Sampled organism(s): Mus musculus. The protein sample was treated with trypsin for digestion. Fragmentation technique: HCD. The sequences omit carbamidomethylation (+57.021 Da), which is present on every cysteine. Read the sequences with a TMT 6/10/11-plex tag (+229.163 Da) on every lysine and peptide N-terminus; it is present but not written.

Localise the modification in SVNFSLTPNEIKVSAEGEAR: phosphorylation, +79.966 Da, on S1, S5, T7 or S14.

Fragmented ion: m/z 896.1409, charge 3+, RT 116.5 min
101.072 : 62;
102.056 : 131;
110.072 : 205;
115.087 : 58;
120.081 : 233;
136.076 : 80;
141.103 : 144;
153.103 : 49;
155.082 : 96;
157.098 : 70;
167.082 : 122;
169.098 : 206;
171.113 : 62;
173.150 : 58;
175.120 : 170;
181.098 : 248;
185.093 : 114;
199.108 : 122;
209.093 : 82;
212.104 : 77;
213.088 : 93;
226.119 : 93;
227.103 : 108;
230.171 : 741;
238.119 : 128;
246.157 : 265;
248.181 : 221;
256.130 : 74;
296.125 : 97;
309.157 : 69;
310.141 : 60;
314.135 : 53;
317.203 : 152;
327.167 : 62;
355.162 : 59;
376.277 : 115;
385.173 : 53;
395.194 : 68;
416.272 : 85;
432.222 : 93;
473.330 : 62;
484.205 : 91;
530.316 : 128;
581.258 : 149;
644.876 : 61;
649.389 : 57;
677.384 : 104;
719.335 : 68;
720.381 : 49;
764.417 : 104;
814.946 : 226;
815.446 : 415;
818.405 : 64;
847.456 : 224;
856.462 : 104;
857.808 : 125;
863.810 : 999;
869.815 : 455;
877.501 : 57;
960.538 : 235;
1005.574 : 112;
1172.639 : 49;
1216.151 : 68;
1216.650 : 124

The residue carrying it is T7: SVNFSLT(+79.97)PNEIKVSAEGEAR. Fits T7, not S5: b5 at 764.417 and b6 at 877.501. T7 accounts for b1 at 317.203, b3 at 530.316 and b4 at 677.384, which S1 cannot do. With the modification on T7 there is a fit to y7 at 719.335, y13 2+ at 814.946 and y8 at 818.405; with it on S14 there is not.

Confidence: confident
Labelled peaks: 102.056 immonium E; 120.081 immonium F; 175.120 y1; 230.171 intact tag; 246.157 y2; 317.203 b1; 416.272 b2; 432.222 y4; 530.316 b3; 644.876 y10 2+; 649.389 a4; 677.384 b4; 719.335 y7; 764.417 b5; 814.946 y13 2+; 815.446 y13 2+ iso1; 818.405 y8; 856.462 y14-H3PO4 2+; 877.501 b6; 960.538 b7-H3PO4